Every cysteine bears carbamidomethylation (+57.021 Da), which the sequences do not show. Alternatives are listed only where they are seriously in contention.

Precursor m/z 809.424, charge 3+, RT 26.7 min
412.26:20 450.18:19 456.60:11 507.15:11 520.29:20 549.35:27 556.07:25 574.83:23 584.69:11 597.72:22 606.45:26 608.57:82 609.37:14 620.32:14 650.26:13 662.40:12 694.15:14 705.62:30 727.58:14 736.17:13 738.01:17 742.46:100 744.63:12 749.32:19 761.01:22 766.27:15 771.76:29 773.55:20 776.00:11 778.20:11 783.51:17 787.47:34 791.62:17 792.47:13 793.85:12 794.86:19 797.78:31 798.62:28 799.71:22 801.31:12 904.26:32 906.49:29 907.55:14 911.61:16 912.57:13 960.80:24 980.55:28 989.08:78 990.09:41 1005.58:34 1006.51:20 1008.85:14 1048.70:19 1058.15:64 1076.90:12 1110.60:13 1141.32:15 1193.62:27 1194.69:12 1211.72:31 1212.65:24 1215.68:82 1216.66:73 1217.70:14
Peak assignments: 412.26 -> y3+ | 549.35 -> y4+ | 662.40 -> y5+ | 906.49 -> y7+ | 1005.58 -> y8+ | 1215.68 -> y10+ | 608.57 -> y10++ | 904.26 -> y15++ | 960.80 -> y16++ | 989.08 -> y17++ | 620.32 -> b6+ | 783.51 -> b7+ | 911.61 -> b8+ | 520.29 -> b9++ | 1110.60 -> b10+ | 556.07 -> b10++ | 1211.72 -> b11+ | 606.45 -> b11++ | 1076.90 -> b19++ | 1193.62 -> b11-H2O+ | 761.01 -> b14++ or b20+++ | 907.55 -> y7+ iso1 | 1006.51 -> y8+ iso1 | 1194.69 -> b11-H2O+ iso1 | 1212.65 -> b11+ iso1 | 1216.66 -> y10+ iso1
Candidates:
* LAQHGLYQQATPIVDELHHQK, high
Mods: none
Formula: C108H168N32O32
Calculated monoisotopic mass: 2425.2502 Da
Share of listed intensity explained: 49%
Backbone bonds with an ion: 14 of 20
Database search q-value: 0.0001
Protein: Pentacotripeptide-repeat region of PRORP domain-containing protein (Tb03.5L5.360, Q580V1)
Species: Trypanosoma brucei
Measured neutral mass: 2425.250 Da
Residues whose order the peaks leave open: L1-H4, P12-I13, D15-E16, Q20-K21

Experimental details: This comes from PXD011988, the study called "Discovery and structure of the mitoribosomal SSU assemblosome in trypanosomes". The material is from Trypanosoma brucei brucei TREU927. Reduction (TCEP), alkylation (iodoacetamide), Lys-C and trypsin digestion, Sep-Pak tC18 cleanup; LC-MS/MS on LTQ Orbitrap Elite, 120,000 resolution MS1, ion trap fragmentation. Enzyme used for proteolysis: trypsin. Acquisition instrument: LTQ Orbitrap Elite. Expect fragment mass errors of up to 0.5 m/z.